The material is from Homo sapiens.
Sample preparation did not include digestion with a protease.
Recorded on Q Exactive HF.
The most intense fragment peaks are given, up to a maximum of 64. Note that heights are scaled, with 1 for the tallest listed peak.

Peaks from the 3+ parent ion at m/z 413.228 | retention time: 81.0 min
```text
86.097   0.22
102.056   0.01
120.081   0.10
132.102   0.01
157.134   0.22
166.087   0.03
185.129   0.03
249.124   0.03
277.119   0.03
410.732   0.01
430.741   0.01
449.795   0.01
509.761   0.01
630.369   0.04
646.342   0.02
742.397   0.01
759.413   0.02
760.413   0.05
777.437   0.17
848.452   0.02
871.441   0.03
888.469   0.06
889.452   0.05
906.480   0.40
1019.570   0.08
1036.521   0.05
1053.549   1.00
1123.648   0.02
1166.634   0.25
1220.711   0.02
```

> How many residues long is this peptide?
Residues: 10.

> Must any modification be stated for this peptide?
No modification to report.

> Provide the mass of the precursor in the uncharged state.
With 1.00728 as the proton mass, (m/z − 1.00728) × 3 = 1236.662 Da.

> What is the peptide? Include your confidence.
ALFEGRRIEF
Posterior probability: 0.99

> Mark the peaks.
immonium L/I at 86.097 | immonium E at 102.056 | immonium F at 120.081 | a2 at 157.134 | y1 at 166.087 | b2 at 185.129 | y2-H2O at 277.119 | y6-NH3 at 760.413 | y6 at 777.437 | y7-H2O at 888.469 | y7-NH3 at 889.452 | y7 at 906.480 | y8-NH3 at 1036.521 | y8 at 1053.549 | y9 at 1166.634